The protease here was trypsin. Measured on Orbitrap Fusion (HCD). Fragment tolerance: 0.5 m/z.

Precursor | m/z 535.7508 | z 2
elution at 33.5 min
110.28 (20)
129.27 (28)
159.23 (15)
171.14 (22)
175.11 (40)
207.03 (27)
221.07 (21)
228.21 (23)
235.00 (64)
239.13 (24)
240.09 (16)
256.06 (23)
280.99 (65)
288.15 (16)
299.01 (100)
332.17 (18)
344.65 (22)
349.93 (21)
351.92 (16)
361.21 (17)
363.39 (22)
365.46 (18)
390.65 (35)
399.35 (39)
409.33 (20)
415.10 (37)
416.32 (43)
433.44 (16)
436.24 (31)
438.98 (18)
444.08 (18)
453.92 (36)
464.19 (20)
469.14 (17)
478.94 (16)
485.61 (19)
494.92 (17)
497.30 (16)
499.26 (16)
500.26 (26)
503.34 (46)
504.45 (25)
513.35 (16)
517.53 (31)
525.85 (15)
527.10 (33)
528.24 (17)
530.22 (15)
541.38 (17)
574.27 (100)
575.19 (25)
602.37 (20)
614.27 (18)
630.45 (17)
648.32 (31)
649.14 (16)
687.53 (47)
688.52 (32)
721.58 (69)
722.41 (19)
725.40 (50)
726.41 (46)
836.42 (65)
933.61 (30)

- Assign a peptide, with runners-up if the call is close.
  1) M[Oxidation]SDFGTQLR (prob. 0.99)

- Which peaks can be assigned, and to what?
  175.11 [y1+ +R] | 288.15 [y2+ +L] | 416.32 [y3+ +Q] | 517.53 [y4+ +T] | 574.27 [y5+ +G] | 721.58 [y6+ +F] | 361.21 [y6++] | 836.42 [y7+ +D] | 235.00 [b2+ +M[Oxidation]S] | 349.93 [b3+ +D] | 497.30 [b4+ +F] | 499.26 [y4-H2O+] | 500.26 [y4-NH3+] | 332.17 [b3-H2O+] | 207.03 [a2+] | 527.10 [precursor-H2O++] | 575.19 [y5+ isotope] | 722.41 [y6+ isotope]

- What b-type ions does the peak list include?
  b2, b3 and b4.

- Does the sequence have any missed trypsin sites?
  No, none.

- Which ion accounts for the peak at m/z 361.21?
  m/z 361.21 is identified as y6++, representing the last 6 residues (FGTQLR), charge 2+.

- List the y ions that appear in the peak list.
  y1, y2, y3, y4, y5, y6 and y7.